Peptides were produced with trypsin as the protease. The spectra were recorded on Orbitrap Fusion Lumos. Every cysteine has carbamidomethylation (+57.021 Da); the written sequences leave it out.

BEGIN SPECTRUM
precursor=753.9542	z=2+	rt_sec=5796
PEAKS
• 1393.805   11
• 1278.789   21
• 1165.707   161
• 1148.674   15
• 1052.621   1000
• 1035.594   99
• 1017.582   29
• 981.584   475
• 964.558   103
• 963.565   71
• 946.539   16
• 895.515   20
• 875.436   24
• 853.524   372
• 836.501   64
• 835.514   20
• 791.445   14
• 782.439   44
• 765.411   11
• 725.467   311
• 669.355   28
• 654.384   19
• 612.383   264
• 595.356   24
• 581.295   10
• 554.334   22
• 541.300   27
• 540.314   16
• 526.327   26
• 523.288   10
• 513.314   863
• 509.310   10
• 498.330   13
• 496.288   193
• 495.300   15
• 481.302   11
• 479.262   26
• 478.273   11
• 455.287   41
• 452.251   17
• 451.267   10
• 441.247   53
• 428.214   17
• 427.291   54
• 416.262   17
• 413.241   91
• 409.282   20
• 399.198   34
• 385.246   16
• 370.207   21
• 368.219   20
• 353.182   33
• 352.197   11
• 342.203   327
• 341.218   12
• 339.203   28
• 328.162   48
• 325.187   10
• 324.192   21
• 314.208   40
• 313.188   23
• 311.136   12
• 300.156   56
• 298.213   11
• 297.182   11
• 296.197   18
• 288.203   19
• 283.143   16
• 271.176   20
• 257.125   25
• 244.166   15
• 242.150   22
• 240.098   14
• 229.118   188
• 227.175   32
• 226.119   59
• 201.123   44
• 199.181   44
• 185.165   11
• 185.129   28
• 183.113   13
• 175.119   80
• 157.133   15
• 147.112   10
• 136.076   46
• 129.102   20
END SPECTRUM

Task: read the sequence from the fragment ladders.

Precursor record: m/z 753.9542 | charge 2+ | neutral mass 1505.894 Da.

Take water plus a proton (19.018) as the start and read the y series from the C-terminus:
y1 175.119: +156.101 = R
y2 288.203: +113.084 = L/I
y3 416.262: +128.059 = Q
y4 513.314: +97.052 = P
y5 612.383: +99.069 = V
y6 725.467: +113.084 = L/I
y7 853.524: +128.057 = Q
y8 981.584: +128.060 = Q
y9 1052.621: +71.037 = A
y10 1165.707: +113.086 = L/I
y11 1278.789: +113.082 = L/I
y12 1393.805: +115.016 = D
Gap from the last y ion to MH+: 113.10 = L/I

With a proton (1.007) as the starting point, the b ladder from the N-terminus reads:
b2 229.118: +228.111 = possibly D + L/I, or E + V, or M + P
b3 342.203: +113.085 = L/I
b4 455.287: +113.084 = L/I
b5 526.327: +71.040 = A
b6 654.384: +128.057 = Q
b7 782.439: +128.055 = Q

The matching peptide is LDLIAQQLVPQIR; 1505.893 Da is its calculated mass. These steps cannot tell L from I.

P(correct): 0.99
Peak annotations: 157.133 (int. IA-CO), 175.119 (y1), 185.129 (int. IA), 199.181 (int. LI-CO), 201.123 (a2), 226.119 (int. PQ), 227.175 (int. LI), 229.118 (b2), 242.150 (int. QL), 257.125 (int. QQ), 271.176 (y2-NH3), 288.203 (y2), 298.213 (int. LIA), 313.188 (int. IAQ), 314.208 (a3), 324.192 (b3-H2O), 325.187 (int. VPQ), 328.162 (int. AQQ), 339.203 (int. PQI), 341.218 (int. QLV), 342.203 (b3), 370.207 (int. QQL), 413.241 (int. DLIA), 416.262 (y3), 427.291 (a4), 441.247 (int. IAQQ), 455.287 (b4), 495.300 (y4-H2O), 496.288 (y4-NH3), 498.330 (a5), 513.314 (y4), 526.327 (b5), 595.356 (y5-NH3), 612.383 (y5), 654.384 (b6), 725.467 (y6), 765.411 (b7-NH3), 782.439 (b7), 836.501 (y7-NH3), 853.524 (y7), 964.558 (y8-NH3), 981.584 (y8), 1035.594 (y9-NH3), 1052.621 (y9), 1148.674 (y10-NH3), 1165.707 (y10), 1278.789 (y11), 1393.805 (y12)